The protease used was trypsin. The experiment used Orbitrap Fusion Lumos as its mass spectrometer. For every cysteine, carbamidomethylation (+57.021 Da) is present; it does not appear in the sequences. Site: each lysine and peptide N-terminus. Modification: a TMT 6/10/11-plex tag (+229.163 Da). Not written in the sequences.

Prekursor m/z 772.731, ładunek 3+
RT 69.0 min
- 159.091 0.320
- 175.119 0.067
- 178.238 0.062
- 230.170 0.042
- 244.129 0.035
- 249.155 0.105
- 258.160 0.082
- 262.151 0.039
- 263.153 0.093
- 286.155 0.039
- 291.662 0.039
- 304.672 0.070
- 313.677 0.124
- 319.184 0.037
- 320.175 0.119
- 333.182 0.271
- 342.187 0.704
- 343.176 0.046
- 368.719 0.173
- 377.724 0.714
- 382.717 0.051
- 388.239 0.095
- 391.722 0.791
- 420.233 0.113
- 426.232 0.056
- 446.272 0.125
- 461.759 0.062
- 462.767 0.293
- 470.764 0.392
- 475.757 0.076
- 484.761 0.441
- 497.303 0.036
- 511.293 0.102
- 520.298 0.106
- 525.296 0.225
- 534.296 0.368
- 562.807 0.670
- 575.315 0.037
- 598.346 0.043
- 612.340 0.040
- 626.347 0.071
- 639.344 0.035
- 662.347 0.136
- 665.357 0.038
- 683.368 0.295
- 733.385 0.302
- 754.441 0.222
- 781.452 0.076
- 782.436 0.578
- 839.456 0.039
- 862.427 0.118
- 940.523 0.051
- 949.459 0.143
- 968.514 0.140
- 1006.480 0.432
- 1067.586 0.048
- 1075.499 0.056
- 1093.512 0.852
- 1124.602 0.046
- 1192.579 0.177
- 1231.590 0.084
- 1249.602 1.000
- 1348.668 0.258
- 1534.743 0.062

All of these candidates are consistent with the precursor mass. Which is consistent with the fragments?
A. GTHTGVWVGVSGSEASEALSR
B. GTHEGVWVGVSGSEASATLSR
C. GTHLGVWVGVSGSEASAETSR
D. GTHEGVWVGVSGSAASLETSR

A, namely GTHTGVWVGVSGSEASEALSR.

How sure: 0.99
Matched peaks: 1249.602 = y13; 1093.512 = y11; 391.722 = b6 2+; 342.187 = b5 2+; 562.807 = b9 2+; 782.436 = b6; 484.761 = b7 2+; 1006.480 = y10; 534.296 = b8 2+; 159.091 = immonium W; 733.385 = y7; 683.368 = b5; 333.182 = b5-H2O 2+; 1348.668 = y14; 525.296 = b3; 754.441 = a6; 1192.579 = y12; 949.459 = y9; 968.514 = b7; 662.347 = y6; 446.272 = y4; 313.677 = b4 2+; 862.427 = y8; 388.239 = b2; 263.153 = b3 2+; 1231.590 = y13-H2O; 258.160 = int(VW-CO); 475.757 = b7-H2O 2+; 626.347 = b4; 304.672 = b4-H2O 2+; 175.119 = y1; 1534.743 = y15; 1075.499 = y11-H2O; 940.523 = a7; 382.717 = b6-H2O 2+; 1067.586 = b8; 1124.602 = b9; 343.176 = int(GVW); 230.170 = intact tag; 612.340 = b10 2+; 286.155 = int(VW); 262.151 = y2; 665.357 = b5-H2O; 575.315 = y5; 497.303 = a3; 244.129 = int(GVS)